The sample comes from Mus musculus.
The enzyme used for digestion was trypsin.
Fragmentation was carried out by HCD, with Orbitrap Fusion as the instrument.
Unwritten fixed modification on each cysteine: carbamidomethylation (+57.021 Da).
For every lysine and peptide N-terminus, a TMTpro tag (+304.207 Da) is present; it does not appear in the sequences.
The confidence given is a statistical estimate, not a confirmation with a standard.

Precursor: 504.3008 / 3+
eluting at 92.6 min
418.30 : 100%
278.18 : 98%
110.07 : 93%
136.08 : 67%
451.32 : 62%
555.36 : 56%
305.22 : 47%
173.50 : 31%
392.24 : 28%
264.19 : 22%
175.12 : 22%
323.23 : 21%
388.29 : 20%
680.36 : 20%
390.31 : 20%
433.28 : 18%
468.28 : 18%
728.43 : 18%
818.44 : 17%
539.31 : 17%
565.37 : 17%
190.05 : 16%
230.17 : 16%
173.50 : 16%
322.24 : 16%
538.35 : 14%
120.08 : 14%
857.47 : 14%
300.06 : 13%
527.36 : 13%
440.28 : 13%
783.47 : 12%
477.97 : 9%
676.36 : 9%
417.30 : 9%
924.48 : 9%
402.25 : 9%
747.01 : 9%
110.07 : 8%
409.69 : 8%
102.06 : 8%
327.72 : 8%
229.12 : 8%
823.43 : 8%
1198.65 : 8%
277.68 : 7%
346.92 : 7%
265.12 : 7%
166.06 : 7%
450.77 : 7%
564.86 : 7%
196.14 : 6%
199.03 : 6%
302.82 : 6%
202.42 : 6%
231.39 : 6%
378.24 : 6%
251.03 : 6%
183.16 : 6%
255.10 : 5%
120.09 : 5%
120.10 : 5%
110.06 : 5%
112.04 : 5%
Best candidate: LHVEYNK
Probability: 99%
PTMs: only the fixed ones
Chemical formula: C57[13C]14H113N13[15N]4O18
Theoretical neutral mass: 1509.8801 Da
Bond coverage: 6 of 6
From protein: PHD finger protein 14 (Phf14, Q9D4H9)
Position in protein: 647-653
Species: Mus musculus
Observed mass: 1509.881 Da
Stretches of unproven order: none
Assignments:
418.30 : 100% = b(1)+
278.18 : 98% = b(2)++
110.07 : 93% = immonium H
136.08 : 67% = immonium Y
451.32 : 62% = y(1)+
555.36 : 56% = b(2)+
305.22 : 47% = tag ion
173.50 : 31% = none
392.24 : 28% = b(4)++
264.19 : 22% = none
175.12 : 22% = none
323.23 : 21% = none
388.29 : 20% = none
680.36 : 20% = none
390.31 : 20% = a(1)+
433.28 : 18% = none
468.28 : 18% = none
728.43 : 18% = y(3)+
818.44 : 17% = none
539.31 : 17% = none
565.37 : 17% = y(2)+
190.05 : 16% = none
230.17 : 16% = none
173.50 : 16% = none
322.24 : 16% = none
538.35 : 14% = none
120.08 : 14% = none
857.47 : 14% = y(4)+
300.06 : 13% = none
527.36 : 13% = a(2)+
440.28 : 13% = none
783.47 : 12% = b(4)+
477.97 : 9% = none
676.36 : 9% = none
417.30 : 9% = none
924.48 : 9% = none
402.25 : 9% = none
747.01 : 9% = none
110.07 : 8% = none
409.69 : 8% = none
102.06 : 8% = immonium E
327.72 : 8% = b(3)++
229.12 : 8% = VE internal
823.43 : 8% = none
1198.65 : 8% = none
277.68 : 7% = none
346.92 : 7% = none
265.12 : 7% = none
166.06 : 7% = none
450.77 : 7% = none
564.86 : 7% = none
196.14 : 6% = none
199.03 : 6% = none
302.82 : 6% = none
202.42 : 6% = none
231.39 : 6% = none
378.24 : 6% = none
251.03 : 6% = none
183.16 : 6% = none
255.10 : 5% = none
120.09 : 5% = none
120.10 : 5% = none
110.06 : 5% = none
112.04 : 5% = none